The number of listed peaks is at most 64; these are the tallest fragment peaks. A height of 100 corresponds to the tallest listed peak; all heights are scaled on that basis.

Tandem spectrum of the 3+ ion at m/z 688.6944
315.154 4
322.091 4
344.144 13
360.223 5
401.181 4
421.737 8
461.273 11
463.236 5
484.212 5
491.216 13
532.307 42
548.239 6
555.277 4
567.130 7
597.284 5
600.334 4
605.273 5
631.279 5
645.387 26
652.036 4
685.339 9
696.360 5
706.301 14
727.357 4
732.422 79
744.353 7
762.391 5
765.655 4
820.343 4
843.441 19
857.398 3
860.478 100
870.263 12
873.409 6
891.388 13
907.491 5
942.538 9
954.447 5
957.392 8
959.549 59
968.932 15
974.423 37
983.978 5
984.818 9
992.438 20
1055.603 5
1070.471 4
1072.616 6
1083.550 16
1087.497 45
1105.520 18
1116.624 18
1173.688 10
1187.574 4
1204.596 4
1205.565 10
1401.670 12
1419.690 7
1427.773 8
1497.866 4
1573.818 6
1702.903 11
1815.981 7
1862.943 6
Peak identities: 360.223 y4, 461.273 y5 +T, 532.307 y6 +A, 645.387 y7 +L, 732.422 y8 +S, 860.478 y9 +Q, 959.549 y10 +V, 1072.616 y11 +I, 1173.688 y12 +T, 344.144 b3 +DDL, 491.216 b4 +F, 706.301 b6 +NT, 820.343 b7 +N, 891.388 b8 +A, 992.438 b9 +T, 1105.520 b10 +I, 1204.596 b11 +V, 1419.690 b13 +QS, 843.441 y9-NH3, 421.737 y9-H2O++, 942.538 y10-NH3, 1055.603 y11-NH3, 1702.903 y17-H2O, 1815.981 y18-H2O, 974.423 b9-H2O, 1087.497 b10-H2O, 1187.574 b11-NH3, 1401.670 b13-H2O
Call: DDLFNTNATIVQSLATAAAK (confidence 99%)
Mods: none
Precursor mass error: +3.8 ppm
Share of listed intensity explained: 72%
From protein: Malate dehydrogenase (P43SY_008610, A0AAD5LJL8)
Protein positions: 106-125
Observed mass: 2063.061 Da
Order taken from the database: D1-L3, N5-T6, A17-K20

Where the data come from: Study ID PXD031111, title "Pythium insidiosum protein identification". Species: Pythium sp. PV So7. Conditions of this sample: strain: Pi-S; material: cell-free culture filtrate; medium: Sabouraud dextrose broth; time: 7 days; treatment: 37 °C (body temperature). Proteins were subjected to digestion with trypsin. Instrument = Bruker Daltonics micrOTOF series.